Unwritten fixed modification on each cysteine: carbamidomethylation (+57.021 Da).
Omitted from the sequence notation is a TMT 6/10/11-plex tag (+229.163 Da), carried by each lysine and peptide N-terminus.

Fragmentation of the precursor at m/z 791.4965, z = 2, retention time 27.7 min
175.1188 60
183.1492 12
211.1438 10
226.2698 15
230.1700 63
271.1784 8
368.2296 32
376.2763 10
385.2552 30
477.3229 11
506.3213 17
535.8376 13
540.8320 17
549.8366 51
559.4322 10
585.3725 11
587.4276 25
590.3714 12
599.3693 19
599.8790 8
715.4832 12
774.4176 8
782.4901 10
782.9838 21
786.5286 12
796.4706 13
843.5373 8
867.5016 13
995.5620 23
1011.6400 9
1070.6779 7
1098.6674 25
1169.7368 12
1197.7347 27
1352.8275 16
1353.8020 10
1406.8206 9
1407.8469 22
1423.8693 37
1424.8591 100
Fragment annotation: {"175.1188": "y1 +R", "385.2552": "y3 +PL", "796.4706": "y8", "867.5016": "y9 +A", "995.5620": "y10 +Q", "587.4276": "b1 +K", "715.4832": "b2 +Q", "786.5286": "b3 +A", "843.5373": "b4 +G", "1011.6400": "b6 +PA", "506.3213": "b6²⁺", "1098.6674": "b7 +S", "549.8366": "b7²⁺", "1197.7347": "b8 +V", "599.3693": "b8²⁺", "271.1784": "y2-NH3", "368.2296": "y3-NH3", "540.8320": "b7-H2O²⁺", "590.3714": "b8-H2O²⁺", "559.4322": "a1", "1070.6779": "a7", "1169.7368": "a8", "782.4901": "precursor-H2O²⁺", "782.9838": "precursor-NH3²⁺", "183.1492": "internal-PL-CO", "211.1438": "internal-PL", "230.1700": "cleaved tag"}
What it could be:
  KQAGPASVPLR (0.99)
Mods: only the fixed ones | Molecular formula: C65[13C]8H126N18[15N]2O18 | Bonds covered: 8 of 10 | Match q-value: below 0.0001 | From protein: Protein disulfide-isomerase A3 (PDIA3, P30101) | Species: Homo sapiens

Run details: Sample origin: Homo sapiens. Enzyme: trypsin. Acquisition: HCD on Orbitrap Fusion.